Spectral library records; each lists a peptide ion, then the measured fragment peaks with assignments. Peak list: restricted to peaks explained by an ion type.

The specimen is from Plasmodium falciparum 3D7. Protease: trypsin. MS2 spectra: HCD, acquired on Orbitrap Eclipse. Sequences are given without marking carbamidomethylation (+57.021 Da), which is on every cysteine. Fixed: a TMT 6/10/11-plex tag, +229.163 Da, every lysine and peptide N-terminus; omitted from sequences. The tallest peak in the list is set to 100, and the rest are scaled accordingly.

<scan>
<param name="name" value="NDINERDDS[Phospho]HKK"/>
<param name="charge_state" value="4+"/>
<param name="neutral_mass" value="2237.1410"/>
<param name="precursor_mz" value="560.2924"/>
<mz_values>110.0714 230.1702 344.2132 367.2705 376.2757 435.8000 459.2400 470.3107 486.2592 527.8240 535.7986 536.0492 543.7725 572.3241 585.3376 592.2811 601.2860 635.7966 668.3600 686.3669 815.4088</mz_values>
<intensity_values>13 92 12 12 33 22 73 25 5 11 100 90 15 16 9 7 42 14 23 13 11</intensity_values>
<assignment>"imm. H" "whole tag" "b1+" "y2++" "y1+" "y3++" "b2+" "y4-H3PO4++" "b6++" "y5-H3PO4++" "p-H3PO4++++" "p-H3PO4++++ 13C" "b7++" "b3+" "y6-H3PO4++" "b8-H2O++" "b8++" "b9-H3PO4++" "b4-H2O+" "b4+" "b5+"</assignment>
</scan>
Match confidence: 99%

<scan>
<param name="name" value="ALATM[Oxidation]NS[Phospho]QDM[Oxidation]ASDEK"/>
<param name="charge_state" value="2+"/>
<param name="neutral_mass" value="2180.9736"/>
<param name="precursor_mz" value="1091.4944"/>
<mz_values>230.1701 273.2124 301.2074 376.2758 386.2966 414.2915 457.3337 485.3287 487.3081 505.3185 558.3815 568.3659 586.3763 620.3455 669.4136 707.3774 733.4136 778.4144 783.4561 861.4511 976.4786 1104.5352</mz_values>
<intensity_values>100 32 58 28 23 52 7 38 7 44 7 5 22 12 7 11 2 10 8 18 6 2</intensity_values>
<assignment>"whole tag" "a1+" "b1+" "y1+" "a2+" "b2+" "a3+" "b3+" "y2-H2O+" "y2+" "a4+" "b4-H2O+" "b4+" "y3+" "b5-CH4SO+" "y4+" "b5+" "y5+" "b6-CH4SO+" "y6-CH4SO+" "y7-CH4SO+" "y8-CH4SO+"</assignment>
</scan>
Match confidence: 99%

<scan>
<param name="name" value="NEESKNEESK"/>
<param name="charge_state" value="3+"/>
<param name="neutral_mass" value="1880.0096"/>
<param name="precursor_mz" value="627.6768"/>
<mz_values>230.1701 316.2182 344.2132 376.2757 445.2605 463.3079 473.2559 574.3035 592.3505 602.2983 621.6729 622.0038 640.3661 645.3400 689.3314 709.8620 721.3929 753.3773 769.4085 817.4242 818.4154 835.4359</mz_values>
<intensity_values>100 6 13 18 6 17 12 4 11 12 5 7 8 3 5 5 8 5 5 5 3 7</intensity_values>
<assignment>"whole tag" "a1+" "b1+" "y1+" "a2+" "y2+" "b2+" "a3+" "y3+" "b3+" "p-H2O+++" "p-NH3+++" "y7++" "b7++" "b4+" "b8++" "y4+" "b9++" "y9++" "y5-H2O+" "y5-NH3+" "y5+"</assignment>
</scan>
Match confidence: 99%